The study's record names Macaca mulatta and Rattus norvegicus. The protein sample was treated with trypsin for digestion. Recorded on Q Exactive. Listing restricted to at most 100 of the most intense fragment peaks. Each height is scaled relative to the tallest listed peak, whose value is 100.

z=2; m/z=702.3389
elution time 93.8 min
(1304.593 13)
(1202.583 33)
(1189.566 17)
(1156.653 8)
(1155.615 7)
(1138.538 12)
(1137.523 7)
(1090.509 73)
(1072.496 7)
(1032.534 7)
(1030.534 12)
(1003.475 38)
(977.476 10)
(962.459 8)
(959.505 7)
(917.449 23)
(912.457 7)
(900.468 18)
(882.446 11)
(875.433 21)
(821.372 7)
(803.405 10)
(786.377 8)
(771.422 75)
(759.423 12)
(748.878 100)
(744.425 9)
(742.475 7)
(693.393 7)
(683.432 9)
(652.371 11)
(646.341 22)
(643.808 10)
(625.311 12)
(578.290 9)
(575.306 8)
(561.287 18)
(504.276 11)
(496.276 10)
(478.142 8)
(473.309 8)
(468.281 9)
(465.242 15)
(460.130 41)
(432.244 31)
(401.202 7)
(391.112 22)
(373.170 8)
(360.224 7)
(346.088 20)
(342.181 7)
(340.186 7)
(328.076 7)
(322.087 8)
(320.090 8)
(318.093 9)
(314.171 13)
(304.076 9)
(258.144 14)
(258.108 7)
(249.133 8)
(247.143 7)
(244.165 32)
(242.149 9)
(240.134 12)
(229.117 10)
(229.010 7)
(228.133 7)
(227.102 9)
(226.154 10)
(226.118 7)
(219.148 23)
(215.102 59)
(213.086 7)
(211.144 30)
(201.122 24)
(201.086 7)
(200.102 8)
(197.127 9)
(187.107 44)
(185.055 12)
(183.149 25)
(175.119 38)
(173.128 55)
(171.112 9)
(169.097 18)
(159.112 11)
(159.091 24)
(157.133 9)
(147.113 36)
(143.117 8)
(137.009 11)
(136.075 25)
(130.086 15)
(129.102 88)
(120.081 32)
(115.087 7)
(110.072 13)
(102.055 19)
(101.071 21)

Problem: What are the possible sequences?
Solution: VDVSCEPLEGVEK
Reliability: secure

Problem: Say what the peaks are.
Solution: 102.055 = imm E, 129.102 = y1-H2O, 130.086 = y1-NH3, 147.113 = y1, 187.107 = a2, 215.102 = b2, 258.144 = y2-H2O, 314.171 = b3, 320.090 = int(SCE), 340.186 = int(EPL), 401.202 = b4, 432.244 = y4, 496.276 = int(PLEGV), 561.287 = y5, 771.422 = y7, 900.468 = y8, 1003.475 = y9, 1072.496 = y10-H2O, 1090.509 = y10, 1189.566 = y11, 1304.593 = y12

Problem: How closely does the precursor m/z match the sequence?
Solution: The m/z calculates to 702.3398, so the error is -1.2 ppm.

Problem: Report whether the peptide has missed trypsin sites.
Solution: Zero missed sites.